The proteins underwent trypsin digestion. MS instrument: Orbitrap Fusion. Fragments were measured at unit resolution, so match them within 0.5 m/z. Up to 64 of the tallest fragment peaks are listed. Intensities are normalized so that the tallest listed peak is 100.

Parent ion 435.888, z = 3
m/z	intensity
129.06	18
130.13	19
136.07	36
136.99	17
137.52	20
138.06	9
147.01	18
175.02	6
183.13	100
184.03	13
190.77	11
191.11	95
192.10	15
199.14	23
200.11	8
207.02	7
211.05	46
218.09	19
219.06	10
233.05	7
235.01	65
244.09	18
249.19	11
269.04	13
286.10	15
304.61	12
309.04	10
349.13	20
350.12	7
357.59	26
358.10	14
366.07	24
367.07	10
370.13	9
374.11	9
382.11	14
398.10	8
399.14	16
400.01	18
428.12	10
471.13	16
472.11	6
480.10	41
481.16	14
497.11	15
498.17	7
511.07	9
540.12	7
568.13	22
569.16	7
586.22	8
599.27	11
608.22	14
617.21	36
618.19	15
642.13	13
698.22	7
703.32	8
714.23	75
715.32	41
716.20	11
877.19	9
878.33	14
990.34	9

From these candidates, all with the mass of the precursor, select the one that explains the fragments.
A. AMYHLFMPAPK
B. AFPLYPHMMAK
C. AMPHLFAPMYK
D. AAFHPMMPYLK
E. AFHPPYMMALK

B fits best. The b and y ion matches total 8 for A, 12 for B, 4 for C, 3 for D and 5 for E.

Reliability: near certain
Labelled peaks: a(2) at 191.11; y(6) at 714.23; y(6) iso1 at 715.32; y(4) at 480.10; y(5) at 617.21; imm Y at 136.07; y(6)++ at 357.59; y(3) at 349.13; y(2) at 218.09; y(1) at 147.01; y(1)-H2O at 129.06; y(5) iso1 at 618.19; y(4) iso1 at 481.16; y(5)++ at 309.04; y(7) at 877.19; y(8) at 990.34; y(3) iso1 at 350.12; y(3)++ at 175.02